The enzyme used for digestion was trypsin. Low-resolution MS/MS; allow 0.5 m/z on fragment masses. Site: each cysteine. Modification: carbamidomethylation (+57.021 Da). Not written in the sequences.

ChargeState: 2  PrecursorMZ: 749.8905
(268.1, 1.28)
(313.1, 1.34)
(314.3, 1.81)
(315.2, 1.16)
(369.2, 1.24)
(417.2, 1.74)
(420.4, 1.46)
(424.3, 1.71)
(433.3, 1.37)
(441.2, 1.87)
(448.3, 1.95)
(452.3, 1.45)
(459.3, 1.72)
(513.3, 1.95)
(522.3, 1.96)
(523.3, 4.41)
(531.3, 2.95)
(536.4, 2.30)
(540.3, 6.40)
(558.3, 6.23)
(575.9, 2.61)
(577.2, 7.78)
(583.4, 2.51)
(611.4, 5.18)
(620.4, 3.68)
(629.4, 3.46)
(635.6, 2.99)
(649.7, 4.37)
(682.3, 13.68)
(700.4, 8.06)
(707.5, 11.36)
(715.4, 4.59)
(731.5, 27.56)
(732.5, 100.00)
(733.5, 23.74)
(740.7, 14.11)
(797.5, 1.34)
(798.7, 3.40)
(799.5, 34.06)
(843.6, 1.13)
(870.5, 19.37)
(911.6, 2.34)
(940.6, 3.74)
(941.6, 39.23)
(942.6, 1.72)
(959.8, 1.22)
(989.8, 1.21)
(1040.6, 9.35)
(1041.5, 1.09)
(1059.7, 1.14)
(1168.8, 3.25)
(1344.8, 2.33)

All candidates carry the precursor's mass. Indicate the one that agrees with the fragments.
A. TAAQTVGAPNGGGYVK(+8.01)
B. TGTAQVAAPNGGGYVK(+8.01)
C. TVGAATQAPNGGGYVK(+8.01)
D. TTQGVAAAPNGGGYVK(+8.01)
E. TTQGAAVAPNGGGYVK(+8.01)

Final answer: B, TGTAQVAAPNGGGYVK(+8.01).

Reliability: 99%
Matched peaks: 531.3 [y5], 799.5 [y8], 870.5 [y9], 941.6 [y10], 1040.6 [y11], 1168.8 [y12], 620.4 [y13 2+], 459.3 [b5], 558.3 [b6], 629.4 [b7], 700.4 [b8], 911.6 [b10], 1344.8 [b15], 441.2 [b5-H2O], 540.3 [b6-H2O], 611.4 [b7-H2O], 682.3 [b8-H2O], 940.6 [a11], 740.7 [parent-H2O 2+], 942.6 [y10 iso1], 1041.5 [y11 iso1]